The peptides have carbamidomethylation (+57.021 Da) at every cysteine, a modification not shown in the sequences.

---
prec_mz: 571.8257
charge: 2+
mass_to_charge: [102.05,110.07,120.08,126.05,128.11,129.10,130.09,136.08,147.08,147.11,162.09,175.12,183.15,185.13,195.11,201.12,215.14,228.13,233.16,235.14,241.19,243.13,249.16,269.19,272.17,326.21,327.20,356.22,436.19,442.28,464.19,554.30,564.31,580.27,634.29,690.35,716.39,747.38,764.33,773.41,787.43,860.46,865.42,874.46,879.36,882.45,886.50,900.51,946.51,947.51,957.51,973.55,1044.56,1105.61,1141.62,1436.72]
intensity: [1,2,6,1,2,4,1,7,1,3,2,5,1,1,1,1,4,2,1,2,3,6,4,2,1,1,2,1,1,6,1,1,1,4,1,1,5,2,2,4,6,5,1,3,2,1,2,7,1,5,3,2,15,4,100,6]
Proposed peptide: LELAGELLER (confidence 0.90)
Mods: none | Monoisotopic mass: 1141.6343 Da | Mass error: +2.2 ppm | Intensity explained: 14% | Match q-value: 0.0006
Peak assignments:
imm(E)	102.05
y1	175.12
a2	215.14
b2	243.13
b3	356.22
y6	716.39
y7	787.43
y8	900.51

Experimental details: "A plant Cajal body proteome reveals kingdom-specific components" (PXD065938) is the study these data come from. Biological source: Nicotiana benthamiana. Sample details: material: leaf nuclear fractions and isolated Cajal bodies; extract: fluorescence-activated sorted nuclei and particles, crosslink reversed; method: label-free, Orbitrap Exploris 480, top20 HCD; pooled peak list. Enzyme: trypsin. These are deconvoluted peaks, so an ion of higher charge, the precursor included, can appear at its 1+ m/z.